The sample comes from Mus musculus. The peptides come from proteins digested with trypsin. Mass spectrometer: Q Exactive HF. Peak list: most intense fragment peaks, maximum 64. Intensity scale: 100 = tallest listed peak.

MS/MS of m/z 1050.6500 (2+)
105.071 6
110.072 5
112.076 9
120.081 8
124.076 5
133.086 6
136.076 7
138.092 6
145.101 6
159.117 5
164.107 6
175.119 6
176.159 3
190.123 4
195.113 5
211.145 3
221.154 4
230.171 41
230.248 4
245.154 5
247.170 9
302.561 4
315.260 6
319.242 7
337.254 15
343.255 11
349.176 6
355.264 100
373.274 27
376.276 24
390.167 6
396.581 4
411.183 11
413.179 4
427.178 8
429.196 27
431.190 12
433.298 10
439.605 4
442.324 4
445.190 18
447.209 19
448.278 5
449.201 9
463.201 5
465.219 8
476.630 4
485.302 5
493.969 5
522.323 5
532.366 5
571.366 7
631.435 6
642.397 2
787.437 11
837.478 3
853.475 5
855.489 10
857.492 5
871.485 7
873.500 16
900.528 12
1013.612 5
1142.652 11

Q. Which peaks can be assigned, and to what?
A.
whole tag	230.171
a1	315.260
b1	343.255
y1	376.276
y2	433.298
b2	442.324
y3	532.366
b3	571.366
y4	631.435
b5	787.437
b6	900.528
b7	1013.612
b8	1142.652

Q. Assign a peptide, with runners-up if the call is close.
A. {"[TMT6plex]-LVESELLEILTVVGK[TMT6plex]": "99%"}

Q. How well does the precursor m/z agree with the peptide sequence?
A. The deviation from the calculated m/z of 1050.6502 is -0.2 ppm.

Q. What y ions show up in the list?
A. y1, y2, y3 and y4.